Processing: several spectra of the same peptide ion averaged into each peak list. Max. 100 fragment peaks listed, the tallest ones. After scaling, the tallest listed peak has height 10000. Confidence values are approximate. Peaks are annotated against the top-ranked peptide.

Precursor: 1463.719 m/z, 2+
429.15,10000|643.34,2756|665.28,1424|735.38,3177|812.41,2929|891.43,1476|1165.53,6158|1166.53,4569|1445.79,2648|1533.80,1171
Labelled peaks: 429.15 -> b4; 1165.53 -> y13; 1166.53 -> y13 isotope; 643.34 -> y7; 1445.79 -> y16-NH3; 1533.80 -> y17
Sequence: [Acetyl]-ATDVAETPAPLVDAAPEAPADAPAAPAADAK - 60%; or something unlisted - 40%

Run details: Source organism: Zea mays. Fragmentation mode: HCD. MS2 resolution: low (0.5 m/z tolerance).